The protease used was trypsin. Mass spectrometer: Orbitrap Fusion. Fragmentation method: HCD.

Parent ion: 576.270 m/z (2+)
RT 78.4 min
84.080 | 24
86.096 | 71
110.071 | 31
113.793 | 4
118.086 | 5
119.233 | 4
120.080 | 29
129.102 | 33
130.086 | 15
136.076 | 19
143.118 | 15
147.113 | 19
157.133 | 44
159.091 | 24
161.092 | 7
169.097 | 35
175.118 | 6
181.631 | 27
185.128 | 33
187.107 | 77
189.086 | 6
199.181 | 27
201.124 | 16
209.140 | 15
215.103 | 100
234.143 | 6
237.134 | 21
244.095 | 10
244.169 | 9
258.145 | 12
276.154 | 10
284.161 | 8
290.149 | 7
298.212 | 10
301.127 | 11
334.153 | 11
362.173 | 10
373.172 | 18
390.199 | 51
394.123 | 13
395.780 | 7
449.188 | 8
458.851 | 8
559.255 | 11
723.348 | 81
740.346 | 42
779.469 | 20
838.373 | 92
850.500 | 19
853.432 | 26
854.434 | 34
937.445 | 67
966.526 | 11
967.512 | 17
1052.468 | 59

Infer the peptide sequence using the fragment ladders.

Precursor at m/z 576.270 and 2+, hence neutral mass 1150.525 Da.

y fragments, read from the C-terminus, starting with one water and one proton (19.018):
y1 147.113: +128.095 = K
y2 276.154: +129.041 = E
y3 390.199: +114.045 = N
y5 723.348: +333.149 = a gap that could be F + W
y6 838.373: +115.025 = D
y7 937.445: +99.072 = V
y8 1052.468: +115.023 = D
MH+ minus the last y ion: 99.06 = V

That gives VDVD[333.149 Da]NEK; these steps do not settle the rest.

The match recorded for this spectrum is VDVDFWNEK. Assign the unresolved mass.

333.149 Da is FW, whose residues add up to 333.148.
Whole peptide: calculated 1150.529 Da, measured 1150.525.

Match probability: 99%
Peaks accounted for:
215.103 → b2
838.373 → y6
723.348 → y5
187.107 → a2
937.445 → y7
1052.468 → y8
390.199 → y3
129.102 → y1-H2O
120.080 → imm. F
84.080 → imm. K-NH3
159.091 → imm. W
147.113 → y1
373.172 → y3-NH3
130.086 → y1-NH3
258.145 → y2-H2O
334.153 → FW internal
301.127 → WN internal
559.255 → y4-NH3
362.173 → y5 2+
244.095 → NE internal
276.154 → y2